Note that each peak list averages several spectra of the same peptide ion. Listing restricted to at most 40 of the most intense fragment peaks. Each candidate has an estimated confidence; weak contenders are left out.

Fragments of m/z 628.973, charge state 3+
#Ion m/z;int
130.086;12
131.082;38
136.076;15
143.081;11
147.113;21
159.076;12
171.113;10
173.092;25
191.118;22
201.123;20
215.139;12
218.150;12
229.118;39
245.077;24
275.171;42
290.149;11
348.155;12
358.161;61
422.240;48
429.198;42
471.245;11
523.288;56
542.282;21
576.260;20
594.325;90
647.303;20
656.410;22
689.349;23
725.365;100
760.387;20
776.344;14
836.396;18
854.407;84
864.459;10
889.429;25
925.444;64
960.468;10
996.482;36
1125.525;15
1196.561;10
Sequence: IDEIAFAEAAEMATFGAK, 99%
Mods: none | Elemental formula: C84H129N19O28S | Calculated mass: 1883.8975 Da | Matched intensity: 83% | Organism: Escherichia coli | Order not fixed by the main ion series: I1-D2
Fragment annotation:
ion	m/z
y1-NH3	130.086
int(AA)	143.081
y1	147.113
int(AT)	173.092
a2	201.123
y2	218.150
b2	229.118
int(DE)	245.077
y3	275.171
int(AFA)	290.149
int(FAE)	348.155
b3	358.161
y4	422.240
int(DEIA)	429.198
b4	471.245
y5	523.288
b5	542.282
y6	594.325
b6	689.349
y7	725.365
b7	760.387
y8-H2O	836.396
y8	854.407
b8	889.429
y9	925.444
b9	960.468
y10	996.482
y11	1125.525
y12	1196.561

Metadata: Derived from Escherichia coli. Dissociation method: HCD.